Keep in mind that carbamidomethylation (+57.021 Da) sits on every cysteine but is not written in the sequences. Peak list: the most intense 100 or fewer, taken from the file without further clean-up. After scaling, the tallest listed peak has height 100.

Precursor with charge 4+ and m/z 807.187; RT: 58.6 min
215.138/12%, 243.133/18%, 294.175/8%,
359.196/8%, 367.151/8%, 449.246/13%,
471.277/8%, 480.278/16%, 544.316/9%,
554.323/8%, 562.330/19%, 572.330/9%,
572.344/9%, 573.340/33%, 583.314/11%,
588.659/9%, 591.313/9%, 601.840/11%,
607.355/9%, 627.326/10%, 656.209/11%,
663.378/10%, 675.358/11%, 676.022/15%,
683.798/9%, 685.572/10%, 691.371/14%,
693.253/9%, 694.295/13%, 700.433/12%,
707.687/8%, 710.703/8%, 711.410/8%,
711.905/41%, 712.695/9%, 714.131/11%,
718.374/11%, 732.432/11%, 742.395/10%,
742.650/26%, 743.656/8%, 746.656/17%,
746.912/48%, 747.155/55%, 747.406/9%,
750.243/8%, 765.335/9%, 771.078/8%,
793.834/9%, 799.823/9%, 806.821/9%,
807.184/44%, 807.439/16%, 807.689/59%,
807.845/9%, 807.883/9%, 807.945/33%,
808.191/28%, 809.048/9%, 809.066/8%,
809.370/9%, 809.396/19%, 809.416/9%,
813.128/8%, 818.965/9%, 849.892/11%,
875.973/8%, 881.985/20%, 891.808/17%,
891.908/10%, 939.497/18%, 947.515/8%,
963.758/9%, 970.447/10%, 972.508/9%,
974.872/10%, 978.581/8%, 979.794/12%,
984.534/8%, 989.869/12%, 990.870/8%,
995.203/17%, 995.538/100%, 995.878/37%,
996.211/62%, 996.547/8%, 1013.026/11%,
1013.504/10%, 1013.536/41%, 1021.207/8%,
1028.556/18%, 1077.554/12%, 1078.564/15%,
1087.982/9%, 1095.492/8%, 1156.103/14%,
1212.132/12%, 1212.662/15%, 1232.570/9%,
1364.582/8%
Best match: LEPTLHLLGVQFDQNVAHGIITEKPGVATK (very likely, 90%)
Modified residues: none
Chemical formula: C146H237N39O43
Monoisotopic mass: 3224.7557 Da
Order not fixed by the main ion series: L1-E2, P3-L5, L7-V10, Q14-V16, A17-H18, G19-E23, P25-K30
What each peak is: [(572.344, "y6+"), (700.433, "y7+"), (607.355, "y12++"), (711.410, "y14++"), (881.985, "y17++"), (939.497, "y18++"), (1013.026, "y19++"), (718.374, "y20+++"), (995.203, "y28+++"), (746.656, "y28++++"), (243.133, "b2+"), (554.323, "b5+"), (691.371, "b6+"), (215.138, "a2+"), (663.378, "a6+"), (807.184, "parent++++"), (746.912, "y28++++ isotope"), (807.439, "parent++++ isotope"), (807.689, "parent++++ 2nd isotope"), (807.945, "parent++++ 3rd isotope")]

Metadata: Recorded for this sample: organism: Macaca fascicularis; material: sperm. Protease: trypsin. These spectra were measured on timsTOF Pro.